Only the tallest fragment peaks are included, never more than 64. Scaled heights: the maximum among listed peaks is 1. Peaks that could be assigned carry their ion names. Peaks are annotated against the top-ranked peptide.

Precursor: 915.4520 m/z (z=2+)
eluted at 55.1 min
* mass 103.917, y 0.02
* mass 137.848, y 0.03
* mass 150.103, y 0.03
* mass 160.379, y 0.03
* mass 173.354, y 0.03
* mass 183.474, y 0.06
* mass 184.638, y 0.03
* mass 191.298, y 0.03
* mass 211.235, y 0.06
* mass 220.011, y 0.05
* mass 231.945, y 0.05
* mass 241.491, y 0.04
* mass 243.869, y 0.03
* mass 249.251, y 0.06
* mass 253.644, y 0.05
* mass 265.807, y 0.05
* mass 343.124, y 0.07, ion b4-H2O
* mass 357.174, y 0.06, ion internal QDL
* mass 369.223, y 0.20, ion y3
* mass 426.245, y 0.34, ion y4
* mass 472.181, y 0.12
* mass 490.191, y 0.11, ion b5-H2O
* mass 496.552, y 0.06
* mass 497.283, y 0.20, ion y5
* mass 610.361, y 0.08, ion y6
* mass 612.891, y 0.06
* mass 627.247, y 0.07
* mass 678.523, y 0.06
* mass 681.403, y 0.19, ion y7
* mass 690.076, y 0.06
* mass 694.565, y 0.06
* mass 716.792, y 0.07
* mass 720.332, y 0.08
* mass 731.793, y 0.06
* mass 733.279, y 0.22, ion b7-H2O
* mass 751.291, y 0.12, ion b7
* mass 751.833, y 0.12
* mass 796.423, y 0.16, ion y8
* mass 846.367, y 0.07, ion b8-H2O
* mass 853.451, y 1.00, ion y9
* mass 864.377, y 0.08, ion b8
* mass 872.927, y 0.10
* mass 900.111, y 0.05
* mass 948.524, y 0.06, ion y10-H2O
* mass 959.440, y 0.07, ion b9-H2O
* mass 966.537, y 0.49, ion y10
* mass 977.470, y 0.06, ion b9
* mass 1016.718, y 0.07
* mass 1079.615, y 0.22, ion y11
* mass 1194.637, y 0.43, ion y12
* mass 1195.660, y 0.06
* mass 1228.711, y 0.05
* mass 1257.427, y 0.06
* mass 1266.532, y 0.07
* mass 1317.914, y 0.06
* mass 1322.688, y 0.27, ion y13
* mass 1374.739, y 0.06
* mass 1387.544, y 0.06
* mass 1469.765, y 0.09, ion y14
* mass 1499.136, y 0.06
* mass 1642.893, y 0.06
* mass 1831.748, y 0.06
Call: EGSSFQDLLGDALAGPPR
Reliability: 0.99
PTMs: none; Chemical formula: C79H124N22O28; Calculated mass: 1828.8955 Da; Precursor mass error: -3.3 ppm; Measured neutral mass: 1828.889 Da; Order taken from the database: E1-S4, P16-R18

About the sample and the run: Experimental condition: run type: standard. Precursor fragmentation: HCD. Origin: chemical peptide synthesis.